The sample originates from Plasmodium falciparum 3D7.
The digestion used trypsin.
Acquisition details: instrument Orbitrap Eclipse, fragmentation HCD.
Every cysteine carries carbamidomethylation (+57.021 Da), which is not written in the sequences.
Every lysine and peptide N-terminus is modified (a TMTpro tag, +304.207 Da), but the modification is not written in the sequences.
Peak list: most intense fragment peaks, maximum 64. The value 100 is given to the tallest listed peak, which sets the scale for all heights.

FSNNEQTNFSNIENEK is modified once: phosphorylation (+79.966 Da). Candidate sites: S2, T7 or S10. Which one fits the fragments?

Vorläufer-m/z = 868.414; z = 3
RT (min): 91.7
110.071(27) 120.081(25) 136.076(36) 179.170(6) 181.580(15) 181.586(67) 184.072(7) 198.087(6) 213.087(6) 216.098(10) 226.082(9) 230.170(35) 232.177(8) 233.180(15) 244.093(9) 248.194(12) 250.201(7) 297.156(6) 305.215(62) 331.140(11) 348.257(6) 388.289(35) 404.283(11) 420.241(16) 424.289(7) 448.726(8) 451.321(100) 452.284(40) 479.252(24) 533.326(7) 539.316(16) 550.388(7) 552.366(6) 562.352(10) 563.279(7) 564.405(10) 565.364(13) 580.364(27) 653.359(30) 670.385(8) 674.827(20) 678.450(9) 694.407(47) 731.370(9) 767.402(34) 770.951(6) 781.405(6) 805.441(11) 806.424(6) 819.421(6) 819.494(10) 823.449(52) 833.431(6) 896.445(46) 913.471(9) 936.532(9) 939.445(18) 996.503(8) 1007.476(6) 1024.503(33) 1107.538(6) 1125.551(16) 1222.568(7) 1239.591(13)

b7 at 1125.551 and b8 at 1239.591 can be matched with the modification on S10, but not with it on T7. The assignment to S10 agrees with b4 at 767.402, b5 at 896.445 and b6 at 1024.503, while the assignment to S2 does not. Modified at S10: FSNNEQTNFS(ph)NIENEK.

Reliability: 0.99
Annotation:
120.08 → imm. F
198.09 → internal TN-H2O
216.10 → internal TN
226.08 → internal NE-H2O
244.09 → internal NE
305.22 → whole tag
424.29 → a1
451.32 → y1
452.28 → b1
539.32 → b2
562.35 → y2-H2O
580.36 → y2
653.36 → b3
694.41 → y3
767.40 → b4
805.44 → y4-H2O
806.42 → y4-NH3
823.45 → y4
896.45 → b5
936.53 → y5
996.50 → a6
1007.48 → b6-NH3
1024.50 → b6
1107.54 → b7-H2O
1125.55 → b7
1222.57 → b8-NH3
1239.59 → b8